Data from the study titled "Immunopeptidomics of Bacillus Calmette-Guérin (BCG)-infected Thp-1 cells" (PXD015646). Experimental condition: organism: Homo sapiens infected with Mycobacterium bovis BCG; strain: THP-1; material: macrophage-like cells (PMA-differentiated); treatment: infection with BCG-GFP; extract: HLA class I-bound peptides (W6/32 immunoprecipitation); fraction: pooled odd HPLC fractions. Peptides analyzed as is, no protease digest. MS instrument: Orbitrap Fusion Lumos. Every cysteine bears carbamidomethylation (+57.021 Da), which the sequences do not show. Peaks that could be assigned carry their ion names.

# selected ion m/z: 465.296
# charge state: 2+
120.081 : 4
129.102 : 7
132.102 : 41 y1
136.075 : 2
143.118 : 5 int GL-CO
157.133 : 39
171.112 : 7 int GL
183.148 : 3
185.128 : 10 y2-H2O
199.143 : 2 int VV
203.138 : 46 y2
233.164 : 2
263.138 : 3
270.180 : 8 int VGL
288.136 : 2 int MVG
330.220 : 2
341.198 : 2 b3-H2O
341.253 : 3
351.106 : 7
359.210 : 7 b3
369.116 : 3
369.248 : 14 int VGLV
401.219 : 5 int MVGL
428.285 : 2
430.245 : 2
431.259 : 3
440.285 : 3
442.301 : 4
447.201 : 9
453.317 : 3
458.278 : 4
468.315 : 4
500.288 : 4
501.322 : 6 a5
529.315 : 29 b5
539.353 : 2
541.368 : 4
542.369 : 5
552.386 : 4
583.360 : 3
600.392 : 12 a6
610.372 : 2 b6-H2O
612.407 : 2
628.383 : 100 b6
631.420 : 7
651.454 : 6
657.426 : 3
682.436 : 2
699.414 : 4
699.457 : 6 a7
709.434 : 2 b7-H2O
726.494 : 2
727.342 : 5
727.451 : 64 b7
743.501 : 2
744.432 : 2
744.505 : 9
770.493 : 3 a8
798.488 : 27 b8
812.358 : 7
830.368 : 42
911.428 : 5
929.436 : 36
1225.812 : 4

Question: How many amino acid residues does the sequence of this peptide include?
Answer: It has 9 residues.

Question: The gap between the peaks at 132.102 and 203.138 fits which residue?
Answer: The observed gap, 71.036, agrees with the residue mass of alanine (A), 71.037.

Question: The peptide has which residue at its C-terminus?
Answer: That is leucine or isoleucine (L/I).

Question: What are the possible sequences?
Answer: KMVGLVVAI
Posterior probability: 98%